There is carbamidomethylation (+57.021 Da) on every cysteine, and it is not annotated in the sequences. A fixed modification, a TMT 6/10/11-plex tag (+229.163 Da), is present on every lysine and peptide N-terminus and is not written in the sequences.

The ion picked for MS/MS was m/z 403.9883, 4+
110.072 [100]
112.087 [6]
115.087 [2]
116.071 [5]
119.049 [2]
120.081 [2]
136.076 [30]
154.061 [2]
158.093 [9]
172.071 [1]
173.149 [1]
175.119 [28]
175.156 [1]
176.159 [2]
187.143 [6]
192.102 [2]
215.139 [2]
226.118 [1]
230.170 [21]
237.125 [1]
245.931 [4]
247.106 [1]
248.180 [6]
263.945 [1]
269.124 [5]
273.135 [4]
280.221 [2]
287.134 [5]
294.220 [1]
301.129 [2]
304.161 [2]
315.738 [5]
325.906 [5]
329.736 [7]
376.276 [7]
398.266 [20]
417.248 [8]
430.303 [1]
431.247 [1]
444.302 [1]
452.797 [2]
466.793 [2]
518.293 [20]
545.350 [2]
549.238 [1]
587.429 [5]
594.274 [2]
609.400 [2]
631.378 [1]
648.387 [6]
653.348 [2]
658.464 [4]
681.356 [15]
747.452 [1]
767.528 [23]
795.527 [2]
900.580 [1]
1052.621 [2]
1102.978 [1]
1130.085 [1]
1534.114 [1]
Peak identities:
mz,ion
175.119,y1 +R
304.161,y2 +E
417.248,y3 +I
518.293,y4 +T
681.356,y5 +Y
587.429,b1 +K
294.220,b1²⁺
658.464,b2 +A
329.736,b2²⁺
795.527,b3 +H
398.266,b3²⁺
466.793,b4²⁺ +H
158.093,y1-NH3
287.134,y2-NH3
767.528,a3
187.143,int(TI-CO)
215.139,int(TI)
273.135,int(HY-CO)
301.129,int(HY)
110.072,imm. H
112.087,imm. R-NH3
136.076,imm. Y
230.170,intact tag
Peptide call: KAHHYTIER, probability 99%
Mods: only the fixed ones | Molecular formula: C67[13C]8H119N19[15N]2O18 | Mass error: -0.6 ppm | Intensity explained: 78% | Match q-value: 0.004 | Protein: Tyrosine-protein kinase SYK (SYK, P43405) | Taxon: Homo sapiens | Precursor neutral mass: 1611.924 Da

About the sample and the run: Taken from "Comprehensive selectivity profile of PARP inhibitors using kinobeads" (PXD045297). Source species: Homo sapiens. Experimental condition: material: lysate mix of HEK293, K-562, HepG2 cells and placenta; method: kinobeads pull-down, TMT labelled. The protease used was trypsin.